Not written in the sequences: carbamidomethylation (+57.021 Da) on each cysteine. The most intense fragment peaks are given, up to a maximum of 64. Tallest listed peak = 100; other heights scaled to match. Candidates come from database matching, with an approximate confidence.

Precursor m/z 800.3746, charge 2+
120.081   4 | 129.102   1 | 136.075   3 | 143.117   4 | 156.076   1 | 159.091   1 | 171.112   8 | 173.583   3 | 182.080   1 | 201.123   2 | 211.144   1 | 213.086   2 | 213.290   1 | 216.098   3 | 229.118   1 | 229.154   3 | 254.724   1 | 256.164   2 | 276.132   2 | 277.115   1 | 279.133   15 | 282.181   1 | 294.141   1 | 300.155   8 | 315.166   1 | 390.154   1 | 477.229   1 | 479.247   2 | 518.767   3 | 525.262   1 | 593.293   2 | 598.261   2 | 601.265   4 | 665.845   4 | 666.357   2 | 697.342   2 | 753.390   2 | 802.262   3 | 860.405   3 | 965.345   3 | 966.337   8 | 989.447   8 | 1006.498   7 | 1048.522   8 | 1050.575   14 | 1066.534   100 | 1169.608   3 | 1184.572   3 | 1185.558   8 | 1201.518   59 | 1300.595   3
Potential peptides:
#1 AVEVPDEYVMEYR	99%
Elemental formula: C71H106N16O24S | Share of listed intensity explained: 32% | Bond coverage: 7 of 12 | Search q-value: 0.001 | Protein match: Transcription termination/antitermination protein NusG (nusG, A0A0V8S071) | Observed mass: 1598.735 Da | Cleavage: one end was not made by the enzyme
Assignments: 136.075: immonium Y, 143.117: a2, 171.112: b2, 300.155: b3, 593.293: b6-18, 598.261: y4, 601.265: y9(2+), 697.342: y5, 860.405: y6, 989.447: y7, 1201.518: y9, 1300.595: y10

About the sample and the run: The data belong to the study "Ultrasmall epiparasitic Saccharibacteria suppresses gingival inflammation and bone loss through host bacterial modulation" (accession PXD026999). The sample was taken from Schaalia odontolytica. Recorded for this sample: material: cell wall; medium: brain heart infusion (BHI) broth; time: 24 h growth; extract: mutanolysin-released cell wall proteins. Enzymatic digestion was performed using trypsin. The mass spectrometer used for acquisition was Orbitrap Fusion.